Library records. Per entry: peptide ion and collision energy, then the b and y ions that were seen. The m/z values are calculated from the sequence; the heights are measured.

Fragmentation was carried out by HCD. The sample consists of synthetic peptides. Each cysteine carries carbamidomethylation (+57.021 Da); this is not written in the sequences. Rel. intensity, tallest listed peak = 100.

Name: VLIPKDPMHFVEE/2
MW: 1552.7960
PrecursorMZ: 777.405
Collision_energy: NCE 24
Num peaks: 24
148.060 4 y1
213.160 82 b2
277.103 9 y2
326.244 24 b3
376.171 5 y3
516.289 12 b9^2
523.240 6 y4
589.823 27 b10^2
614.787 100 y10^2
639.357 28 b11^2
660.299 6 y5
666.419 17 b6
671.329 33 y11^2
703.879 31 b12^2
727.871 4 y12^2
888.392 20 y7
894.512 5 b8
1003.419 5 y8
1031.571 9 b9
1131.514 2 y9
1178.639 3 b10
1228.567 87 y10
1277.708 3 b11
1341.651 6 y11

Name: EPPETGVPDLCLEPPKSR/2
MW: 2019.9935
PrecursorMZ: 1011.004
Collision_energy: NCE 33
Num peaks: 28
175.119 14 y1
227.103 18 b2
262.151 4 y2
324.155 5 b3
487.299 5 y4
550.300 2 y9^2
554.246 1 b5
584.352 79 y5
607.814 1 y10^2
611.267 3 b6
656.340 12 y11^2
705.874 1 y12^2
710.336 13 b7
713.394 8 y6
734.385 2 y13^2
784.909 1 y14^2
826.478 6 y7
897.956 3 y16^2
946.483 19 y17^2
986.509 9 y8
1099.593 22 y9
1214.620 4 y10
1311.673 100 y11
1410.741 4 y12
1467.762 15 y13
1568.810 8 y14
1697.853 1 y15
1794.906 10 y16

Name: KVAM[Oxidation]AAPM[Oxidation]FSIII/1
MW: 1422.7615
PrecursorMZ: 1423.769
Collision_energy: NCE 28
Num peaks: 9
517.280 7 b5
588.317 100 b6
832.406 9 b8
836.459 89 y7
907.496 9 y8
979.474 19 b9
1066.506 20 b10
1179.590 46 b11
1292.674 49 b12

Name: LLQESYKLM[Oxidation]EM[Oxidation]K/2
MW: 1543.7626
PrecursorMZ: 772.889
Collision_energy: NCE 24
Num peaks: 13
147.113 8 y1
227.175 8 b2
294.148 24 y2
355.234 29 b3
659.805 100 y10^2
683.310 9 y5
716.347 39 y11^2
811.405 12 y6
974.469 22 y7
975.551 9 b8
1061.501 38 y8
1190.543 25 y9
1318.602 8 y10

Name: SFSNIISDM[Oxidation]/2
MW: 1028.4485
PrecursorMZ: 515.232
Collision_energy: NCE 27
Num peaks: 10
166.053 100 y1
235.108 15 b2
281.080 25 y2
368.112 58 y3
436.183 8 b4
481.196 32 y4
549.267 28 b5
594.280 3 y5
662.351 6 b6
795.355 3 y7

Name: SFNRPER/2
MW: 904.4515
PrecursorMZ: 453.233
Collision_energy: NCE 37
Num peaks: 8
175.119 100 y1
235.108 12 b2
336.183 4 y5^2
366.177 5 b6^2
401.214 48 y3
409.717 9 y6^2
505.252 11 b4
731.347 13 b6

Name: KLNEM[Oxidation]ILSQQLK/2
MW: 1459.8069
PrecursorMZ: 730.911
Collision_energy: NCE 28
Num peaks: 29
147.113 54 y1
242.186 36 b2
260.197 54 y2
356.229 12 b3
388.255 29 y3
429.741 14 b7^2
473.257 4 b8^2
485.272 24 b4
516.314 22 y4
537.287 10 b9^2
553.300 8 y9^2
601.316 31 b10^2
603.346 100 y5
610.321 4 y10^2
632.307 16 b5
657.858 18 b11^2
666.863 18 y11^2
716.430 80 y6
745.391 45 b6
829.514 50 y7
858.475 73 b7
945.507 23 b8
976.550 41 y8
1073.566 37 b9
1105.592 25 y9
1201.625 46 b10
1219.635 71 y10
1314.709 33 b11
1332.719 29 y11

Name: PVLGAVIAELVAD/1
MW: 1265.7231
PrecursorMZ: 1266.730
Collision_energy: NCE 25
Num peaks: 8
438.271 15 b5
537.340 34 b6
650.424 33 b7
721.461 39 b8
850.503 64 b9
963.587 100 b10
1062.656 60 b11
1133.693 34 b12

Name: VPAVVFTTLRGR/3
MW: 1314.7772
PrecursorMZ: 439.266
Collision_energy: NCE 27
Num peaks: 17
175.119 1 y1
197.128 6 b2
232.140 1 y2
268.166 8 b3
301.690 1 y5^2
352.214 1 y6^2
367.234 2 b4
425.748 11 y7^2
475.283 33 y8^2
501.326 1 y4
524.817 59 y9^2
560.335 100 y10^2
602.373 1 y5
608.862 61 y11^2
703.421 1 y6
850.489 1 y7
949.558 1 y8

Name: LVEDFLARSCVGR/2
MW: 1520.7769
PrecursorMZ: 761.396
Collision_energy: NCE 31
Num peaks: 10
175.119 16 y1
213.160 16 b2
232.140 3 y2
457.229 3 b4
533.285 100 y9^2
578.271 12 y5
590.798 22 y10^2
734.373 4 y6
944.520 4 b8
1347.673 11 b12

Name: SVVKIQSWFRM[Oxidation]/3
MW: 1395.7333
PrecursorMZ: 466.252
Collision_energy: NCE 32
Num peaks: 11
166.053 24 y1
187.108 60 b2
322.154 16 y2
469.223 63 y3
527.355 9 b5
556.289 74 y8^2
605.824 85 y9^2
655.302 35 y4
742.334 72 y5
870.393 95 y6
983.477 100 y7